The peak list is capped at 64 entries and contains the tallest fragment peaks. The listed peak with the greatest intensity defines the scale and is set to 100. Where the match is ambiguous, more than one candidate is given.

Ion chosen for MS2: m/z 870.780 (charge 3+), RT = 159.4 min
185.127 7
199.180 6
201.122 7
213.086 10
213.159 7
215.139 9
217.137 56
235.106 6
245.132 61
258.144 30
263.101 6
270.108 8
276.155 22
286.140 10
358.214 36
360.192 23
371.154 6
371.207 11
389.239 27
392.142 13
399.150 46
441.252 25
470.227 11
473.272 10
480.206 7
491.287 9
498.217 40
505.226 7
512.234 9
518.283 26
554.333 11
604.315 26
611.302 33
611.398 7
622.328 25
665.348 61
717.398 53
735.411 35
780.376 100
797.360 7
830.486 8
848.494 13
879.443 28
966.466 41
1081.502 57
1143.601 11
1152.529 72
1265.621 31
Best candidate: MLIYTILPDGEVIADSVN[Deamidated]FEIEK (prob. 99%)
Modified residues: deamidation on N18; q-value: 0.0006; Neutral mass: 2609.318 Da; Order not shown by the fragments: M1-L2, Y4-T5, P8-V12, E22-K23
Explained peaks: 185.127 -> IA internal, 213.086 -> PD internal, 213.159 -> VI internal, 215.139 -> TI internal, 217.137 -> a2+, 235.106 -> N[Deamidated]F-CO internal, 245.132 -> b2+, 258.144 -> y2-H2O+, 263.101 -> N[Deamidated]F internal, 270.108 -> PDG internal, 276.155 -> y2+, 286.140 -> GEV internal, 358.214 -> b3+, 389.239 -> y3+, 392.142 -> N[Deamidated]FE internal, 399.150 -> PDGE internal, 491.287 -> LIYT internal, 498.217 -> PDGEV internal, 505.226 -> N[Deamidated]FEI internal, 518.283 -> y4+, 604.315 -> b5-H2O+, 611.302 -> PDGEVI internal, 622.328 -> b5+, 665.348 -> y5+, 717.398 -> b6-H2O+, 735.411 -> b6+, 780.376 -> y6+, 830.486 -> b7-H2O+, 848.494 -> b7+, 879.443 -> y7+, 966.466 -> y8+, 1081.502 -> y9+, 1152.529 -> y10+, 1265.621 -> y11+

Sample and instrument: The peptides result from digestion with trypsin. The experiment used Q Exactive Plus as its mass spectrometer.